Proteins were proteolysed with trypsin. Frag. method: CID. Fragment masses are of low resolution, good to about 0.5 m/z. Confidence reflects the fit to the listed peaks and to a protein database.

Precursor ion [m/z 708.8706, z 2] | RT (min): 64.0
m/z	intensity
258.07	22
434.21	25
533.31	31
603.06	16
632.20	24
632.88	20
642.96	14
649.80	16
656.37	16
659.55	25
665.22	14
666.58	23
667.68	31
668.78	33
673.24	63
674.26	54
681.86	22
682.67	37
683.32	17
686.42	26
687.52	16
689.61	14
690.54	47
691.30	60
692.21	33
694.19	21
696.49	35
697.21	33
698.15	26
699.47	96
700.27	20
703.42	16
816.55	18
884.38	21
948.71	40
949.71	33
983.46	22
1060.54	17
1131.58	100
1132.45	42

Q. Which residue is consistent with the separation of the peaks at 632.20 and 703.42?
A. The match is alanine (A): gap 71.22, residue mass 71.04.

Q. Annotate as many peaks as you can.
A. 258.07 is a2; 434.21 is y4; 533.31 is y5; 632.20 is y6; 686.42 is y7-NH3 or a6; 703.42 is y7; 816.55 is y8; 884.38 is b8; 983.46 is b9; 1060.54 is y10; 1131.58 is y11; 1132.45 is y11 isotope

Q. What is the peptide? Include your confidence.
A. WVADELAVVAESK
Confidence: 99%
Lower-ranked matches: nothing close

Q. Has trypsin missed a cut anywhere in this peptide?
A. Missed cleavages: none.

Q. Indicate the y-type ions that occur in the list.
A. y4, y5, y6, y7, y8, y10 and y11.